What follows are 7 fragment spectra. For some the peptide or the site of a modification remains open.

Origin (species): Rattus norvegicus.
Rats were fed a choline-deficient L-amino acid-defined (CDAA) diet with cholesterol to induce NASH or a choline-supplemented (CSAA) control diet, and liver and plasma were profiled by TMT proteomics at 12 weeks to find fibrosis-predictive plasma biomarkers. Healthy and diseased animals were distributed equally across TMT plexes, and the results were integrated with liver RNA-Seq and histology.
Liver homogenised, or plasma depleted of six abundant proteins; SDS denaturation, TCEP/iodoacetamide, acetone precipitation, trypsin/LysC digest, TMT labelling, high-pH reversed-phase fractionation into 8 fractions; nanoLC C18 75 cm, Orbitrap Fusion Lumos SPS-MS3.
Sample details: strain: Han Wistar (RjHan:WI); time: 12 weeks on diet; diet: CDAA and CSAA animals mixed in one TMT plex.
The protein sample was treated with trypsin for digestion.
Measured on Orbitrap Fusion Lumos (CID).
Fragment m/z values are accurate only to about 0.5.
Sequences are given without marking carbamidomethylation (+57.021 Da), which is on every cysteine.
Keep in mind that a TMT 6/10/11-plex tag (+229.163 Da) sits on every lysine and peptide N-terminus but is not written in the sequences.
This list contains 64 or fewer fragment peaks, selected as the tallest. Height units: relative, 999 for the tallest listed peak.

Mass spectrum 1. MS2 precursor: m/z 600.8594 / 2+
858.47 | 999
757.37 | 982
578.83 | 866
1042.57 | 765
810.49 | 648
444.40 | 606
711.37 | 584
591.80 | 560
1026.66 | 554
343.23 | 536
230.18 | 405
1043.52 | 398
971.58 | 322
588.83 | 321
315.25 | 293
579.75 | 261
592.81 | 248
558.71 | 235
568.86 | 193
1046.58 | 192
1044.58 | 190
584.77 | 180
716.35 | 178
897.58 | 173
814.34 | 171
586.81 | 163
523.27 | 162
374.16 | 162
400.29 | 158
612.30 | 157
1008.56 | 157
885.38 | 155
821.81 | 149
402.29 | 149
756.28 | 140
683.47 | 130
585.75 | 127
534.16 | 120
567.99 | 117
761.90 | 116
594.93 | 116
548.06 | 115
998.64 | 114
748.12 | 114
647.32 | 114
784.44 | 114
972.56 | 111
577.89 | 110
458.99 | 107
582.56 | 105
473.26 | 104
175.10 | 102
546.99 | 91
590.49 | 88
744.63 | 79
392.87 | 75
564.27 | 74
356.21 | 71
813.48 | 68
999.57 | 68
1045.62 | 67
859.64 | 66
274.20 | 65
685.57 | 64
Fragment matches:
175.10: y1 +R
757.37: y7
858.47: y8 +T
343.23: b1 +I
444.40: b2 +T
612.30: b4 +PA
711.37: b5 +V
810.49: b6 +V
897.58: b7 +S
1026.66: b8 +E
374.16: y3-NH3
473.26: y4-NH3
523.27: b3-H2O
1008.56: b8-H2O
315.25: a1
683.47: a5
591.80: precursor-H2O²⁺
859.64: y8 iso1
Proposed peptides:
1. ITPAVVSER [99%]
PTMs: only the fixed ones; Measured neutral mass: 1199.704 Da

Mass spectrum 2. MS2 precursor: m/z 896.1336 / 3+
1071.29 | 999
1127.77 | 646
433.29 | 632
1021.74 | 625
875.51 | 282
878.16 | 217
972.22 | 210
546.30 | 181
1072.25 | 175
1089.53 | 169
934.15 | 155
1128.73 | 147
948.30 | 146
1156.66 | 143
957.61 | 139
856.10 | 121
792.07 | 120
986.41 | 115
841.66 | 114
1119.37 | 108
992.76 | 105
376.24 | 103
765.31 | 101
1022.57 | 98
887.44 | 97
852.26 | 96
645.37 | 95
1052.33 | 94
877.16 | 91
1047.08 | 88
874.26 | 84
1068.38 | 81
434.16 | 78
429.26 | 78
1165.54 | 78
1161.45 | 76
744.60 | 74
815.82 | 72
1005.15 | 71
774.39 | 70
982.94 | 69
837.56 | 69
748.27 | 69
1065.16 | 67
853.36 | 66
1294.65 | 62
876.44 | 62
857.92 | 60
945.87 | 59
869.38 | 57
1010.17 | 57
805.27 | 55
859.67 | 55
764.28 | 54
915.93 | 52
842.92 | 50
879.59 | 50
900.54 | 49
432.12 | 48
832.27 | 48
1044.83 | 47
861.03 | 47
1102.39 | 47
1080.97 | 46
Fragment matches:
376.24: y1 +K
433.29: y2 +G
546.30: y3 +L
645.37: y4 +V
744.60: y5 +V
856.10: y13²⁺
875.51: b7
1089.53: b9 +TI
972.22: b16²⁺
1021.74: b17²⁺ +V
1071.29: b18²⁺ +V
1127.77: b19²⁺ +L
434.16: y2 iso1
876.44: b7 iso1
Proposed peptides:
1. GSADTTITISDEDFMEVVLGK [90%]
PTMs: only the fixed ones; Protein: Peroxisomal multifunctional enzyme type 2 (Hsd17b4, P97852); Organism: Rattus norvegicus; Measured neutral mass: 2685.379 Da

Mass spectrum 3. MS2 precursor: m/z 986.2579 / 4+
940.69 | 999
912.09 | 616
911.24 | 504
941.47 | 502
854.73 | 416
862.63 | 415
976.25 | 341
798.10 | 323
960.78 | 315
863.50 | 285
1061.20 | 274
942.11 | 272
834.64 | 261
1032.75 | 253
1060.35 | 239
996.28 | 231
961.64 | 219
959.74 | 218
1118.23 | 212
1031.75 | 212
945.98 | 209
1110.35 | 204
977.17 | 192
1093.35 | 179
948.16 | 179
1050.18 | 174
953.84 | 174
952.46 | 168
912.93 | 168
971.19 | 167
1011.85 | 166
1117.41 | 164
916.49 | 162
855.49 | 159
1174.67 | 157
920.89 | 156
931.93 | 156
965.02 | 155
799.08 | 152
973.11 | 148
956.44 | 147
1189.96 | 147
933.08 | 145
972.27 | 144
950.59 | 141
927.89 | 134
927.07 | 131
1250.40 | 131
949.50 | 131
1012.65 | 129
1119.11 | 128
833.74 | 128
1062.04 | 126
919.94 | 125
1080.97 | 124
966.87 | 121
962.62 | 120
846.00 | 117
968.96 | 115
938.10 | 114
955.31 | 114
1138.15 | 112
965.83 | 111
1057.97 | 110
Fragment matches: no assignments
Proposed peptides: no confident match
Measured neutral mass: 3941.002 Da

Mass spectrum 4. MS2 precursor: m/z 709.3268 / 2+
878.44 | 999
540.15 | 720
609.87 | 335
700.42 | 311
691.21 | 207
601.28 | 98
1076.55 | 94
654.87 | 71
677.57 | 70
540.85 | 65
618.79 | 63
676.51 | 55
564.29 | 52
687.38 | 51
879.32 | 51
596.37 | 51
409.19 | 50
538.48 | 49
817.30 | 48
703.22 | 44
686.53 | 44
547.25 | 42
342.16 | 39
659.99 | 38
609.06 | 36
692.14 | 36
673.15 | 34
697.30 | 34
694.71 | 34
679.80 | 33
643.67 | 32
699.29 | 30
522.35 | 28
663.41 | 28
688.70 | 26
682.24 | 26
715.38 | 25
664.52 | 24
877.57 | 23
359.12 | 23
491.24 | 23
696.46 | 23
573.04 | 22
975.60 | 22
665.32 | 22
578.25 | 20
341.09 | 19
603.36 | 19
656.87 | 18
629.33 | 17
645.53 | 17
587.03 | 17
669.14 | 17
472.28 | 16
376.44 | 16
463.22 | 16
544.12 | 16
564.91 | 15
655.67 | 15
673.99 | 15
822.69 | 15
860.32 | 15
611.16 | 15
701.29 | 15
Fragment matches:
342.16: y2 +CY
540.15: y4 +PT
703.22: y5 +Y
817.30: y6 +N
359.12: b1 +E
601.28: b3 +IE
715.38: b4 +N
878.44: b5 +Y
975.60: b6 +P
1076.55: b7 +T
697.30: b4-H2O
687.38: a4
700.42: precursor-H2O²⁺
879.32: b5 iso1
Proposed peptides:
1. EIENYPTCY [99%]
PTMs: only the fixed ones; Measured neutral mass: 1416.639 Da

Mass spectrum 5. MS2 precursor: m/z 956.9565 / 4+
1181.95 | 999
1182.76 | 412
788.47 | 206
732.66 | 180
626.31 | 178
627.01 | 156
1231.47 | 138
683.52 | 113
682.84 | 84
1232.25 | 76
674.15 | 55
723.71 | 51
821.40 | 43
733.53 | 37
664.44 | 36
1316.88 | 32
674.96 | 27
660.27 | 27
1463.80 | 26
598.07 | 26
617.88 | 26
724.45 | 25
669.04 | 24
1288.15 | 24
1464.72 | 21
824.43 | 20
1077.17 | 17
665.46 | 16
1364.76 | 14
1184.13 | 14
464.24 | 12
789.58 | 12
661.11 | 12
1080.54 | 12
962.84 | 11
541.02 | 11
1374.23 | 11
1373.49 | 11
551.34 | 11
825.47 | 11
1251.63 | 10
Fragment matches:
1181.95: y20²⁺
788.47: y20³⁺
1231.47: y21²⁺ +V
821.40: y21³⁺
664.44: b4
824.43: b5 +C
1080.54: b7 +QQ
1251.63: b9 +NG
626.31: b9²⁺
682.84: b10²⁺ +L
1463.80: b11 +V
732.66: b11²⁺
665.46: b4 iso1
825.47: b5 iso1
1464.72: b11 iso1
Proposed peptides:
1. YASICQQNGLVPIVEPEVLPDGDHDLEHCQY [90%]
PTMs: only the fixed ones; Protein: Fructose-bisphosphate aldolase B (Aldob, P00884); Organism: Rattus norvegicus; Measured neutral mass: 3823.797 Da

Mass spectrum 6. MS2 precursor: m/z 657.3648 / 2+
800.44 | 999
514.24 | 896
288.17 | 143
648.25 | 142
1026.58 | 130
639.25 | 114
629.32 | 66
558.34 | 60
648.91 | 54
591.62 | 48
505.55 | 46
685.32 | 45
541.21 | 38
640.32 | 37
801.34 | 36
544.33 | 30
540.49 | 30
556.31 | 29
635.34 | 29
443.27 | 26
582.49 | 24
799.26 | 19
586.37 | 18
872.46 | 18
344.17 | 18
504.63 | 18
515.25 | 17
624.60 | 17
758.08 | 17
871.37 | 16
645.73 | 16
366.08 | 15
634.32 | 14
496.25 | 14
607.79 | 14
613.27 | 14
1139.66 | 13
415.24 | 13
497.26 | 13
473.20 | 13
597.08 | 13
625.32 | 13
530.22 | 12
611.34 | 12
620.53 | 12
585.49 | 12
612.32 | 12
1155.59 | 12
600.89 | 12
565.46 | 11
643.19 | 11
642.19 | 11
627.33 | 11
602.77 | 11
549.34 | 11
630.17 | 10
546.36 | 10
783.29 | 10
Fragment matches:
288.17: y2 +LR
514.24: y4 +PE
629.32: y5 +D
443.27: b2 +NV
556.31: b3 +L
685.32: b4 +E
800.44: b5 +D
1026.58: b7 +PE
648.25: precursor-H2O²⁺
515.25: y4 iso1
630.17: y5 iso1
801.34: b5 iso1
Proposed peptides:
1. NVLEDPELR [99%]
PTMs: only the fixed ones; Protein: Glutaredoxin-related protein 5, mitochondrial (Glrx5, D4ADD7); Organism: Rattus norvegicus; Measured neutral mass: 1312.715 Da

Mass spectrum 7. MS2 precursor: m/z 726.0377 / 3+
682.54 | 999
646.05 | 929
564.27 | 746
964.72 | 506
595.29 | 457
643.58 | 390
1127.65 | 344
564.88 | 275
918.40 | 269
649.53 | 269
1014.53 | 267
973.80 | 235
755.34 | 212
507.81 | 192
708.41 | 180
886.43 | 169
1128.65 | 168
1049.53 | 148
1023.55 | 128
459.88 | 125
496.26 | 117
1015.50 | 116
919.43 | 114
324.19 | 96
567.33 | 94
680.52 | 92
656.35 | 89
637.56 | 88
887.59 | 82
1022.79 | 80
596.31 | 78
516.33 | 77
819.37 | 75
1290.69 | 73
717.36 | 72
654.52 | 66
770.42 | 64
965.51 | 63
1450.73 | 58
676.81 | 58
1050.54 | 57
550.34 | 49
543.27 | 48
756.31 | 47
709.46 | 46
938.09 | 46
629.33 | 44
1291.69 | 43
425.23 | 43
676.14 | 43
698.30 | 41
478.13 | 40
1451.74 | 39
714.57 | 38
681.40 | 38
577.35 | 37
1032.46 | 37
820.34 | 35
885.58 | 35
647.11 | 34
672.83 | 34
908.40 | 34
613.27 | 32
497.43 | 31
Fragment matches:
629.33: y6
886.43: y8 +CP
1049.53: y9 +Y
543.27: b3 +EAI
656.35: b4 +L
770.42: b5 +N
885.58: b6 +D
1014.53: b7 +E
507.81: b7²⁺
1127.65: b8 +I
564.27: b8²⁺
1290.69: b9 +Y
646.05: b9²⁺
1450.73: b10 +C
938.09: b14²⁺
973.80: b15²⁺ +A
1022.79: b16²⁺ +V
708.41: y7-H2O
964.72: b15-H2O²⁺
709.46: y7-H2O iso1
1015.50: b7 iso1
1050.54: y9 iso1
1128.65: b8 iso1
1451.74: b10 iso1
Proposed peptides:
1. EAILNDEIYCPPETAVL [90%]
PTMs: only the fixed ones; Protein: Radixin (Rdx, Q5PQK5); Organism: Rattus norvegicus; Measured neutral mass: 2175.091 Da